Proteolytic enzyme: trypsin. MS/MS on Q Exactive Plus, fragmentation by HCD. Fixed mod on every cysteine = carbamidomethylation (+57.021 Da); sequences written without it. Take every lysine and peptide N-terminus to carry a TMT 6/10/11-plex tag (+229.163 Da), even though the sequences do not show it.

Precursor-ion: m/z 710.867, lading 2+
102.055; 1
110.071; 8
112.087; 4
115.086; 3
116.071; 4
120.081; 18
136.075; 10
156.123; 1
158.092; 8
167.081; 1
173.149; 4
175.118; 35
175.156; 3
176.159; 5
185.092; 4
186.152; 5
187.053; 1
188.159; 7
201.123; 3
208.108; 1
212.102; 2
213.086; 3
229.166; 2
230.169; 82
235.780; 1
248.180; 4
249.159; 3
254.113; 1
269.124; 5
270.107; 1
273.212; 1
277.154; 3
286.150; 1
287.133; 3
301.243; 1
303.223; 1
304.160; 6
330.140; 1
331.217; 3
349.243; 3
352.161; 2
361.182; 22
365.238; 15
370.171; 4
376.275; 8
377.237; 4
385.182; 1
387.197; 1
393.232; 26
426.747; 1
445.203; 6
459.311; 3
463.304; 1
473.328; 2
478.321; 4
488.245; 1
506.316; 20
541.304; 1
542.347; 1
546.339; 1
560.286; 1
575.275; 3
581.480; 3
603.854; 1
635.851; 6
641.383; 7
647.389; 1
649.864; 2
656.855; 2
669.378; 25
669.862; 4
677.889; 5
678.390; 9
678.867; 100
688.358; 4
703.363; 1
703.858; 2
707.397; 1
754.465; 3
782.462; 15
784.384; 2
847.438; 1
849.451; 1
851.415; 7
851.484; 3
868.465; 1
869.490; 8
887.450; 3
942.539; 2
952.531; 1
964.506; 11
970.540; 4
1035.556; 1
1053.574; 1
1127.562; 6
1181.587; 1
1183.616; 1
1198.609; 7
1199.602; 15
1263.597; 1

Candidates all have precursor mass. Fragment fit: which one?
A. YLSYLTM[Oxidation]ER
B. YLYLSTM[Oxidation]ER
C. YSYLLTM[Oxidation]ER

B fits best. Tally of matched b and y ions: 6 for A, 8 for B and 5 for C.

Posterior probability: 0.99
Peak annotations:
* 678.867 = precursor-CH4SO(2+)
* 230.169 = tag ion
* 175.118 = y1
* 393.232 = b1
* 669.378 = b3
* 506.316 = b2
* 365.238 = a1
* 782.462 = b4
* 964.506 = y8-CH4SO
* 136.075 = immonium Y
* 869.490 = b5
* 158.092 = y1-NH3
* 641.383 = a3
* 304.160 = y2
* 112.087 = immonium R-NH3
* 688.358 = y6-CH4SO
* 478.321 = a2
* 970.540 = b6
* 754.465 = a4
* 851.484 = b5-H2O
* 575.275 = y5-CH4SO
* 287.133 = y2-NH3
* 286.150 = y2-H2O
* 102.055 = immonium E
* 1053.574 = b7-CH4SO
* 952.531 = b6-H2O
* 387.197 = y3-CH4SO
* 488.245 = y4-CH4SO